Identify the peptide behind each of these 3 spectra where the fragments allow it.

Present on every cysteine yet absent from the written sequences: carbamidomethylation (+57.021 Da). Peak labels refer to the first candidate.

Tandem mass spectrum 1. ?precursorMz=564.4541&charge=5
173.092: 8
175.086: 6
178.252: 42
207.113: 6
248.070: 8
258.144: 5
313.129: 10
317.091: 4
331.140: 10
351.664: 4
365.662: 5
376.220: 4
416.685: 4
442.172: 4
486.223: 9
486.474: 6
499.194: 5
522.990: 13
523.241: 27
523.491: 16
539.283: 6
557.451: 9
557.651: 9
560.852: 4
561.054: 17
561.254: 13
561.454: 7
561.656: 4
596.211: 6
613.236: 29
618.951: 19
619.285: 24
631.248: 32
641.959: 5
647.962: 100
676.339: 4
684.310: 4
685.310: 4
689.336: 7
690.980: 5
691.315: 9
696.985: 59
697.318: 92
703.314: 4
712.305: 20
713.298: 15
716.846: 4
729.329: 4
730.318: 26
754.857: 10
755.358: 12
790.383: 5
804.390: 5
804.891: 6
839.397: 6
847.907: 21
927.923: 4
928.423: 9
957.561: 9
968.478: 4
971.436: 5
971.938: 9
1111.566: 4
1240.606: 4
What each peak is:
m/z 175.086: a1
m/z 248.070: internal SC
m/z 258.144: y2-NH3
m/z 313.129: b2-H2O
m/z 331.140: b2
m/z 376.220: y3
m/z 442.172: b3-H2O
m/z 499.194: b4-H2O
m/z 539.283: y4
m/z 560.852: precursor-H2O^5+
m/z 561.054: precursor-NH3^5+
m/z 561.254: precursor-NH3^5+ isotope
m/z 561.454: precursor-NH3^5+ 2nd isotope
m/z 561.656: precursor-NH3^5+ 3rd isotope
m/z 613.236: b5-H2O
m/z 618.951: y15^3+
m/z 619.285: y15^3+ isotope
m/z 631.248: b5
m/z 647.962: y16^3+
m/z 676.339: y5
m/z 689.336: y11^2+
m/z 696.985: y17^3+
m/z 697.318: y17^3+ isotope
m/z 712.305: b6-H2O
m/z 730.318: b6
m/z 754.857: y12^2+
m/z 755.358: y12^2+ isotope
m/z 790.383: y6
m/z 804.390: y13^2+
m/z 804.891: y13^2+ isotope
m/z 839.397: y14-NH3^2+
m/z 847.907: y14^2+
m/z 927.923: y15^2+
m/z 928.423: y15^2+ isotope
m/z 971.436: y16^2+
m/z 971.938: y16^2+ isotope
m/z 1111.566: y9
m/z 1240.606: y10
Hits: {"W(+15.99)QEGNVFSCSVMHEALHNHYTQK": "low, 60%", "QW(+15.99)EGNVFSCSVMHEALHNHYTQK": "very low, 10%"}

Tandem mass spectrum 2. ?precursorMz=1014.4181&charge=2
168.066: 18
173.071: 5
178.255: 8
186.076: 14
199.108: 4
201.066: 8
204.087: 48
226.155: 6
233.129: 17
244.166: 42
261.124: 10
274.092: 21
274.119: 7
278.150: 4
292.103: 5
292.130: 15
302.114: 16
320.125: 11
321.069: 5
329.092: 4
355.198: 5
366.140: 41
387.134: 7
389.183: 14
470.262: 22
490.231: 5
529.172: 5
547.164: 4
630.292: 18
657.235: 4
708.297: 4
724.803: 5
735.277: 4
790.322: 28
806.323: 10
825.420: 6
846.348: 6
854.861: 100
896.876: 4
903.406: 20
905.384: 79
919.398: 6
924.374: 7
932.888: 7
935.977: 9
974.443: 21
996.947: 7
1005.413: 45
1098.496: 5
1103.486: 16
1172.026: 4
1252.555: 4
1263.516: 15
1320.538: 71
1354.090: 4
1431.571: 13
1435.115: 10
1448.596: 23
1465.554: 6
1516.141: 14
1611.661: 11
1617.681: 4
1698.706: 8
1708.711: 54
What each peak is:
m/z 199.108: internal TP
m/z 226.155: y2-H2O
m/z 233.129: internal PY-CO
m/z 244.166: y2
m/z 261.124: internal PY
m/z 274.119: internal LC
m/z 292.130: a2
m/z 302.114: b2-H2O
m/z 320.125: b2
m/z 321.069: internal CC
m/z 355.198: y3-H2O
m/z 387.134: internal CPE
m/z 389.183: a3
m/z 470.262: y4
m/z 490.231: internal TPYQ
m/z 547.164: internal CCPE
m/z 630.292: y5
m/z 708.297: b5
m/z 724.803: y12^2+
m/z 735.277: internal PYQGCE
m/z 790.322: y6
m/z 846.348: y14-NH3^2+
m/z 854.861: y14^2+
m/z 896.876: y15-NH3^2+
m/z 903.406: y7
m/z 905.384: y15^2+
m/z 974.443: y8
m/z 1005.413: precursor-H2O^2+
m/z 1103.486: y9
m/z 1263.516: y10
m/z 1320.538: y11
m/z 1431.571: y12-NH3
m/z 1448.596: y12
m/z 1611.661: y13
m/z 1708.711: y14
Hits: {"W(+31.99)TPYQGCEALCCPEPK": "fairly high, 90%"}
Formula: C86H126N22O29S3 | Theoretical neutral mass: 2026.8223 Da | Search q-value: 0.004 | From protein: C4b-binding protein alpha chain (C4BPA, P04003) | Taxon: Homo sapiens

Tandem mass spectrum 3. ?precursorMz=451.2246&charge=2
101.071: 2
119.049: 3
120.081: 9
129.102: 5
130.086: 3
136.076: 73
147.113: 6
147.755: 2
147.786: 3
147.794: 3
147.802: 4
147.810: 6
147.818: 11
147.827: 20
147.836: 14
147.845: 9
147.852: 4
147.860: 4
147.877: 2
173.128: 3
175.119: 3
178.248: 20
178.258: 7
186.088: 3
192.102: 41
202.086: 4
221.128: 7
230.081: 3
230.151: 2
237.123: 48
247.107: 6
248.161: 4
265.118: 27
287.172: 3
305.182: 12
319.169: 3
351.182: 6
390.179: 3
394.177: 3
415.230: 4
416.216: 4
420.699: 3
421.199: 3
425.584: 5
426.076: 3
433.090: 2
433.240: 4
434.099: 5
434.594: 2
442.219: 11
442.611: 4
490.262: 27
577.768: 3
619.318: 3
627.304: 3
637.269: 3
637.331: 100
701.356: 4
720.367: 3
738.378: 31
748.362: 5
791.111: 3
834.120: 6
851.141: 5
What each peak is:
m/z 136.076: Imm-Y
m/z 175.119: y1
m/z 237.123: a2
m/z 247.107: b2-H2O
m/z 265.118: b2
m/z 319.169: y5^2+
m/z 442.219: precursor-H2O^2+
m/z 619.318: y5-H2O
m/z 637.331: y5
m/z 720.367: y6-H2O
m/z 738.378: y6
Hits: {"YTEGIYR": "very low, 30%", "YTEGLYR": "very low, 30%"}

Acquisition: The analysed material came from Homo sapiens. Peptides were generated by digestion with trypsin. Acquisition: HCD on Orbitrap Fusion Lumos.